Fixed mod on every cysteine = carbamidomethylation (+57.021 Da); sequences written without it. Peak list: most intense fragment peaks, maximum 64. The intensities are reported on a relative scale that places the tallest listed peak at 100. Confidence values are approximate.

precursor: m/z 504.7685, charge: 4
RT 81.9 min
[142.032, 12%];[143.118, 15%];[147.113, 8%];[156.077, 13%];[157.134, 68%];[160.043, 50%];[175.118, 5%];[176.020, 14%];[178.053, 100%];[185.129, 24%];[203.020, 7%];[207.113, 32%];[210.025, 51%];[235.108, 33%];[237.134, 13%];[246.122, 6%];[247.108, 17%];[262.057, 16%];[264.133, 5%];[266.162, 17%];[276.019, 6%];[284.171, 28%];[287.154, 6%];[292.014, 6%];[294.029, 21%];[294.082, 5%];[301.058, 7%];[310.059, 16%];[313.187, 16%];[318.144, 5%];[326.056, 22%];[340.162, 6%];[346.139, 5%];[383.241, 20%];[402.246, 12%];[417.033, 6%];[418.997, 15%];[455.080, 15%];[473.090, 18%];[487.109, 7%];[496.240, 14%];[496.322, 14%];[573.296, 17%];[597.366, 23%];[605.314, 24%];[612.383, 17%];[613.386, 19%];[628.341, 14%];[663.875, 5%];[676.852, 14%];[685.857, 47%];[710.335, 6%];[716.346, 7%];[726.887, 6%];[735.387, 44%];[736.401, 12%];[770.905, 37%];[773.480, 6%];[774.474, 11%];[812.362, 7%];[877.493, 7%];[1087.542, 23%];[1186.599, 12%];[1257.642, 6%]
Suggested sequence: ALQYAVDNDRSSVTLVHK (0.99)
Modifications: none; Chemical formula: C87H142N26O29; Mass error: +0.6 ppm; Explained intensity: 33%; Backbone bonds with an ion: 11 of 17; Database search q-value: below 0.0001; Protein: Isocitrate dehydrogenase [NADP] (icd, Q02NB5); Location: 215-232; Measured neutral mass: 2015.045 Da; Residues the ladder does not order: A1-L2, N8-V13
Fragment annotation: 147.113 -> y1, 157.134 -> a2, 185.129 -> b2, 266.162 -> y2-H2O, 284.171 -> y2, 313.187 -> b3, 383.241 -> y3, 496.322 -> y4, 597.366 -> y5, 628.341 -> y11²⁺, 676.852 -> y12-H2O²⁺, 685.857 -> y12²⁺, 735.387 -> y13²⁺, 770.905 -> y14²⁺

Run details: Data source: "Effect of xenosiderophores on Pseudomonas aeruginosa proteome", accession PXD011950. The analysed material came from Pseudomonas aeruginosa PAO1. The sample: strain: PAO1; material: cell lysate; medium: iron-starvation medium. Proteolytic enzyme: trypsin. Instrument used: Q Exactive.